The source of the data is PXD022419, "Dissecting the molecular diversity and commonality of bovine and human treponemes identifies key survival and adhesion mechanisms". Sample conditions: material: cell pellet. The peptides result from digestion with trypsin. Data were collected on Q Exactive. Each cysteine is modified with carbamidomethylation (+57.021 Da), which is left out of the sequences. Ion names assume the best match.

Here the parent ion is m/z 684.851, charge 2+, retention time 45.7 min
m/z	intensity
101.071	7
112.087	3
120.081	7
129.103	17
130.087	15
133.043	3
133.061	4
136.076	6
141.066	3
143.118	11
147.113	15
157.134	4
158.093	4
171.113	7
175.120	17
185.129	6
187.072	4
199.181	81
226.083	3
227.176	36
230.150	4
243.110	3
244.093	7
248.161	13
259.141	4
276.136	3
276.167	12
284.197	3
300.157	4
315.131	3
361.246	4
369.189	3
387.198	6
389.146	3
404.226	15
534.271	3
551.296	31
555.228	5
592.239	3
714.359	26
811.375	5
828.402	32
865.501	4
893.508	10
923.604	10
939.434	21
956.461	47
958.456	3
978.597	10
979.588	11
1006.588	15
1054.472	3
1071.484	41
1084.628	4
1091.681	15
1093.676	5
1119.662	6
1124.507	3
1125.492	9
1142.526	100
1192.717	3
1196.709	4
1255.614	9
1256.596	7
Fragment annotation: 175.120 = y1; 276.167 = y2; 404.226 = y3; 551.296 = y4; 714.359 = y5; 828.402 = y6; 956.461 = y7; 1071.484 = y8; 1142.526 = y9; 1255.614 = y10; 227.176 = b2; 158.093 = y1-NH3; 259.141 = y2-NH3; 387.198 = y3-NH3; 534.271 = y4-NH3; 811.375 = y6-NH3; 939.434 = y7-NH3; 1124.507 = y9-H2O; 1125.492 = y9-NH3; 199.181 = a2; 157.134 = LA-CO internal; 185.129 = LA internal; 187.072 = AD internal; 243.110 = QN internal; 244.093 = DQ internal; 276.136 = FQ internal; 300.157 = LAD internal; 315.131 = ADQ internal; 101.071 = immonium Q; 112.087 = immonium R-NH3; 120.081 = immonium F; 136.076 = immonium Y
Sequence: ILADQNYFQTR
Estimated confidence: 99%
PTMs: none | Chemical formula: C61H93N17O19 | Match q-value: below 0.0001 | Observed mass: 1367.687 Da | Residues whose order the peaks leave open: none
Apparently also in the isolation window: GLLCPRPVILTK/2 at m/z 683.92, with 147.113 = y1; 171.113 = b2; 248.161 = y2; 284.197 = b3; 361.246 = y3; 893.508 = b8; 923.604 = y8; 1006.588 = b9